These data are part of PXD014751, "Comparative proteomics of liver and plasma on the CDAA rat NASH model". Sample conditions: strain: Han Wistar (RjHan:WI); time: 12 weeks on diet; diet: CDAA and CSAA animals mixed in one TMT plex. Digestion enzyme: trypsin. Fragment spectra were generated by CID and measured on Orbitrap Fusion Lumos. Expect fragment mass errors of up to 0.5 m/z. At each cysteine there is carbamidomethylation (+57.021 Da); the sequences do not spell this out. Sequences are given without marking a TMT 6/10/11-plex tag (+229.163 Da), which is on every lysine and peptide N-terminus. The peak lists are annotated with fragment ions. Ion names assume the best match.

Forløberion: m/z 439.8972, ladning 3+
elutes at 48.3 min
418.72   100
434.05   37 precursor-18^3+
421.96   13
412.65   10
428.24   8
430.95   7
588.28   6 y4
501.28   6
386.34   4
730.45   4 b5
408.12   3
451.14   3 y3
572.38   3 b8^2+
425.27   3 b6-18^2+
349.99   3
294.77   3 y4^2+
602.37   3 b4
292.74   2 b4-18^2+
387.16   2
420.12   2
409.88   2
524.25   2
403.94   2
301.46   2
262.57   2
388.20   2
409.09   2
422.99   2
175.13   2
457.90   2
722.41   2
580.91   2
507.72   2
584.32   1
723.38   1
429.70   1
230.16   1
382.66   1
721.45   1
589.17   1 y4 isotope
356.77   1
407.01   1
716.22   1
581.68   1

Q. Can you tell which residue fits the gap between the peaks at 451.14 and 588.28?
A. It works out to 137.14, which fits histidine (H) (residue mass 137.06).

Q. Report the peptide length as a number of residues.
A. Its length is 9 residues.

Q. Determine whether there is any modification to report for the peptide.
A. Yes, the peptide is modified: oxidation on M7.

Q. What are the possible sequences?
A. SALTQHM(+15.99)ER, probability 99%